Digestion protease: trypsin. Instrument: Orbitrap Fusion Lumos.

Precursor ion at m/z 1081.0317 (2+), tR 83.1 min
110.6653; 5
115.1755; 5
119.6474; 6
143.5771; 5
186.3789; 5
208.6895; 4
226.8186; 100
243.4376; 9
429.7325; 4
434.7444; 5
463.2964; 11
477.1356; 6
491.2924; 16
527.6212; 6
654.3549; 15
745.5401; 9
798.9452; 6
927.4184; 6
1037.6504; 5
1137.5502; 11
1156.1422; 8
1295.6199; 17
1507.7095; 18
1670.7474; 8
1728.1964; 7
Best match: [TMTpro]-WYPDGTPLPEFYSER, probability 90%
Modified residues: a TMTpro tag on the N-terminus | Formula: C96[13C]7H142N20[15N]2O29 | Precursor mass error: -0.0 ppm | Share of listed intensity explained: 34%
Ion assignments: 463.2964 -> a1, 491.2924 -> b1, 654.3549 -> b2, 927.4184 -> y7, 1137.5502 -> y9, 1295.6199 -> y11, 1507.7095 -> y13, 1670.7474 -> y14